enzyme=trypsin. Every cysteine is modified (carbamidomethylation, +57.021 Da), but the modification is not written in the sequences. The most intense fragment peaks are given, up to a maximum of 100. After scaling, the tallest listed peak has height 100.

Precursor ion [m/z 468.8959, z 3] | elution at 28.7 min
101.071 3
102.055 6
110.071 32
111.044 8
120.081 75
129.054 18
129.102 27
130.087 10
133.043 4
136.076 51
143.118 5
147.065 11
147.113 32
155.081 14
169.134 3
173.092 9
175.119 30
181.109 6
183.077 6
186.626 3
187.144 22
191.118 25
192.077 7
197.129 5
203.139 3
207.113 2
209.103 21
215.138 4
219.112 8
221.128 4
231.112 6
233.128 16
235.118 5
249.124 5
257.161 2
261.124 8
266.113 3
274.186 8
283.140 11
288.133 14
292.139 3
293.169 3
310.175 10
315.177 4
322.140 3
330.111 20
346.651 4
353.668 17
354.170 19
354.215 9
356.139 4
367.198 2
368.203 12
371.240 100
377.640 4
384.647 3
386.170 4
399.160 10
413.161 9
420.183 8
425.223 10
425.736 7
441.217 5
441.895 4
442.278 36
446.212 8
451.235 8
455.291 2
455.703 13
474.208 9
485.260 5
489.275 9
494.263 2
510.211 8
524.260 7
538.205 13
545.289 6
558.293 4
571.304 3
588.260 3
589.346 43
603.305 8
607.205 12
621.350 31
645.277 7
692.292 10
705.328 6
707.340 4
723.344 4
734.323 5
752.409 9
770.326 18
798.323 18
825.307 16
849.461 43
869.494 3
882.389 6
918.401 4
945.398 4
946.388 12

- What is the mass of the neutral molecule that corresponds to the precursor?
  1403.666 Da = 3 × (m/z − 1.00728).

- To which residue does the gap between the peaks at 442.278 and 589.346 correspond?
  Observed 147.068, residue mass 147.068, matched to phenylalanine (F).

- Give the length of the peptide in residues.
  Residues: 12.

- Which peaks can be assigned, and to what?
  175.119	y1
274.186	y2
371.240	y3
442.278	y4
589.346	y5
752.409	y6
849.461	y7
257.161	y2-NH3
354.215	y3-NH3
183.077	b2-H2O
330.111	b3-H2O
538.205	b5-H2O
798.323	b7-H2O
945.398	b8-H2O
102.055	a1
173.092	a2
169.134	int(PV-CO)
181.109	int(AH-CO)
191.118	int(FA-CO)
197.129	int(PV)
209.103	int(AH)
219.112	int(FA)
233.128	int(PY-CO)
235.118	int(HP)
261.124	int(PY)
356.139	int(M(+15.99)AH)
110.071	imm(H)
120.081	imm(F)
136.076	imm(Y)

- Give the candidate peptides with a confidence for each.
  EAM(+15.99)AHPYFAPVR, probability 99%

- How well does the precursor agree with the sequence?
  The computed m/z is 468.8958; the error is therefore +0.2 ppm.

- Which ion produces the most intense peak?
  The peak at m/z 371.240 comes from y3, that is, the last 3 residues (PVR), charge 1+.